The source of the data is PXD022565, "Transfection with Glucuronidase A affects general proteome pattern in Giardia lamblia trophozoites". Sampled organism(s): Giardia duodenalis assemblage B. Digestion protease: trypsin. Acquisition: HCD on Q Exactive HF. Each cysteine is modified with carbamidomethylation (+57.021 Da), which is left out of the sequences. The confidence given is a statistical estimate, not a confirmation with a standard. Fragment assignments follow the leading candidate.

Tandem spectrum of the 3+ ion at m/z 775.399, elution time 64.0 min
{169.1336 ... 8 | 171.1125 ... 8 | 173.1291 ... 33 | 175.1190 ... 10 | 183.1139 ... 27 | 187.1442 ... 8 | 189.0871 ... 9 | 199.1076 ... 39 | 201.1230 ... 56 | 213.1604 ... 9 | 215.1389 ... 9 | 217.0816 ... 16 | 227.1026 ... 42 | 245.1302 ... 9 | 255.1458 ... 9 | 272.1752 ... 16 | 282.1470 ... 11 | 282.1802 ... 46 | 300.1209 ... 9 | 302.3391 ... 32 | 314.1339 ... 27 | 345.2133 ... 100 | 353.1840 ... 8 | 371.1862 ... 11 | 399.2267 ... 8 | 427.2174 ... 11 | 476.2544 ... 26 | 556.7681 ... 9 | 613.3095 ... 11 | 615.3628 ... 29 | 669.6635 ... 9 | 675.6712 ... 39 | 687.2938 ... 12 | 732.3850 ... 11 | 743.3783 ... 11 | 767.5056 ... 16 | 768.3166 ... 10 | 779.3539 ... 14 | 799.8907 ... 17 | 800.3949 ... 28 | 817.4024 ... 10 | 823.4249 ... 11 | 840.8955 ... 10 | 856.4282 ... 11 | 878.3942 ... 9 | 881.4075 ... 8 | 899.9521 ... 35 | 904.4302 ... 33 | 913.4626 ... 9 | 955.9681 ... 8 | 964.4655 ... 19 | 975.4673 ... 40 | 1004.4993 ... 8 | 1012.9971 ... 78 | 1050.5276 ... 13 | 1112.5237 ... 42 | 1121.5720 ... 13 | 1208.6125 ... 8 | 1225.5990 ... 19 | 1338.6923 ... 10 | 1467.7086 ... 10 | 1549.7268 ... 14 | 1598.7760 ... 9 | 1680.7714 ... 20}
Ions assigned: y3 +PTK 345.2133, y4 +M 476.2544, y7 +GFH 817.4024, y8 +S 904.4302, y9 +A 975.4673, y10 +H 1112.5237, y10++ 556.7681, y11 +L 1225.5990, y12 +L 1338.6923, y14 +ME 1598.7760, y14++ 799.8907, y16++ +SI 899.9521, y17++ +E 964.4655, y18++ +P 1012.9971, y18+++ 675.6712, b2 +LS 201.1230, b6 613.3095, b16++ 856.4282, y17-NH3++ 955.9681, y18-NH3++ 1004.4993, b2-H2O 183.1139, b3-H2O 282.1802, a2 173.1291, int. PT-CO 171.1125, int. ES-CO 189.0871, int. PT 199.1076, int. ES 217.0816, int. PE 227.1026, int. IM 245.1302, int. PES 314.1339, int. PESI 427.2174, int. PESIME 687.2938, y14++ isotope 800.3949
Candidate: LSVPESIMELLHASGFHMPTK 0.99
Mods: none
Molecular formula: C104H166N26O30S2
Calculated monoisotopic mass: 2323.1705 Da
Explained intensity: 70%
Stretches of unproven order: L1-S2, M8-E9, G15-F16, P19-K21